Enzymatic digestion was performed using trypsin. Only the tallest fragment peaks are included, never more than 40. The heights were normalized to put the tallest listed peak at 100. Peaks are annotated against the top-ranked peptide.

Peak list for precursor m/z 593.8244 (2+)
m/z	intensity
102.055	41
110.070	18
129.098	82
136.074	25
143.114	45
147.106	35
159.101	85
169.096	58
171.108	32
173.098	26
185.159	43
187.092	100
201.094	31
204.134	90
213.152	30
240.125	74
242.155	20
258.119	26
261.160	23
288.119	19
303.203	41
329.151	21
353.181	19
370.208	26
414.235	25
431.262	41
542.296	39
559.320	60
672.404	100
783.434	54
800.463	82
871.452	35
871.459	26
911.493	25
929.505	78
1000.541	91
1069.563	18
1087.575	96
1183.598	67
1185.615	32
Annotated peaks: y(2) at 204.134 | y(3) at 303.203 | y(4) at 431.262 | y(5) at 559.320 | y(6) at 672.404 | y(7) at 800.463 | y(8) at 929.505 | y(9) at 1000.541 | y(10) at 1087.575 | y(4)-NH3 at 414.235 | y(5)-NH3 at 542.296 | y(7)-NH3 at 783.434 | y(8)-H2O at 911.493 | y(10)-H2O at 1069.563 | b(2)-H2O at 169.096 | int(SAE) at 288.119 | int(QLQ) at 370.208 | immonium E at 102.055
Hits:
1. VSAEQLQQVGK (confidence 0.99)
Modified residues: none; Chemical formula: C50H87N15O18; Precursor error: -0.9 ppm; Share of listed intensity explained: 52%; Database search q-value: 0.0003; Observed mass: 1185.634 Da